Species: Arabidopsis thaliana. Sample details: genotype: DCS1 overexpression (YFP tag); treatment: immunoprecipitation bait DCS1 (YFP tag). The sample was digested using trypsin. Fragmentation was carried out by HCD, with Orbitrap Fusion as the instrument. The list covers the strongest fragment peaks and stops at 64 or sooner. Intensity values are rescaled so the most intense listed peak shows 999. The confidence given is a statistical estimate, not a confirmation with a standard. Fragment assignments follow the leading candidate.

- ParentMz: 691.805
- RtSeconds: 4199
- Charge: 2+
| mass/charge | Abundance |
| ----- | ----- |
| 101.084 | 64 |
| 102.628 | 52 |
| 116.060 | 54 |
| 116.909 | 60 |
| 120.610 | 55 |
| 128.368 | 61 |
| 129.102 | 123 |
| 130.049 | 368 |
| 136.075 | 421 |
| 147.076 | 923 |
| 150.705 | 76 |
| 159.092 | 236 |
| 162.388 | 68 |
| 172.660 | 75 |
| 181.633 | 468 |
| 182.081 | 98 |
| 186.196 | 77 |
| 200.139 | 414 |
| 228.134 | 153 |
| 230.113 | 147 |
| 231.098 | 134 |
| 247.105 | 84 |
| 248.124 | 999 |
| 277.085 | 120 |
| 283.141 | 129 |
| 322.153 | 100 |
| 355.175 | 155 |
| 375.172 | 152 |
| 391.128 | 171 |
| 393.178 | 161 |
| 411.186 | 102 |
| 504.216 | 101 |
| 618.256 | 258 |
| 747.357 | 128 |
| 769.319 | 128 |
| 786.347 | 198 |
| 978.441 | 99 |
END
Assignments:
y2: 248.12
y1: 147.08
Y immonium: 136.08
a2: 200.14
y1-NH3: 130.05
b5: 618.26
W immonium: 159.09
b7: 786.35
int. M(+15.99)EN: 391.13
y3-H2O: 393.18
int. PAW: 355.18
b2: 228.13
b3: 375.17
y2-H2O: 230.11
y2-NH3: 231.10
int. NPA: 283.14
b7-NH3: 769.32
y6-H2O: 747.36
int. M(+15.99)E: 277.09
y3: 411.19
b4: 504.22
Putative IDs:
1. NIM(+15.99)ENPAWYTQ [confident]
Modified residues: oxidation on M3
Formula: C61H87N15O20S
Backbone bonds with an ion: 8 of 10
Precursor neutral mass: 1381.595 Da
Order not shown by the fragments: N1-I2, P6-A7